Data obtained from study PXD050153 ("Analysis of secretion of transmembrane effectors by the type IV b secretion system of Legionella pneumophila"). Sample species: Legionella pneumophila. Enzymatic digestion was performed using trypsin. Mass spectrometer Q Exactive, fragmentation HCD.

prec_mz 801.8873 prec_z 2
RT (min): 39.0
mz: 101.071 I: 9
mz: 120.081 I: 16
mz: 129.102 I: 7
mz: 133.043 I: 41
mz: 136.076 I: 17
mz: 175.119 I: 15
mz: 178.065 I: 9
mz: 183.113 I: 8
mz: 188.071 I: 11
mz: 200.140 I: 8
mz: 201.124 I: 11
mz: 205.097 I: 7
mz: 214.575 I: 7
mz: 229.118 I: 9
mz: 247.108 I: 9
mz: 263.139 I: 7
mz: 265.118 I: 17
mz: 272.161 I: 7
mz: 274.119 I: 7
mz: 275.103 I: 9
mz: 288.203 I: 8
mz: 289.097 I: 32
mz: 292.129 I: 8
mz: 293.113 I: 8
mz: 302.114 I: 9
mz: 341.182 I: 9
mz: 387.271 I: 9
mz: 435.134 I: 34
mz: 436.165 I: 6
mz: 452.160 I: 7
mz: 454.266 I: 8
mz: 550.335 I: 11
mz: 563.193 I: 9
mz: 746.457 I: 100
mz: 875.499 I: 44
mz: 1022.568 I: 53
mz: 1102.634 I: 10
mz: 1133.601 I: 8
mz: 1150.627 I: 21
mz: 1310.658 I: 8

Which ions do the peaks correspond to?
175.119 is y1 | 288.203 is y2 | 387.271 is y3 | 550.335 is y4 | 746.457 is y6 | 875.499 is y7 | 1022.568 is y8 | 1150.627 is y9 | 1310.658 is y10 | 293.113 is b2 | 1133.601 is y9-NH3 | 275.103 is b2-H2O | 435.134 is b3-H2O | 563.193 is b4-H2O | 265.118 is a2 | 263.139 is int. VY | 289.097 is int. C(cam)Q | 436.165 is int. C(cam)QF | 452.160 is int. YC(cam)Q | 101.071 is imm(Q) | 120.081 is imm(F) | 133.043 is imm(C(cam)) | 136.076 is imm(Y)

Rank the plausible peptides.
EYC(cam)QFEPVYVLR
Estimated confidence: confident, 99%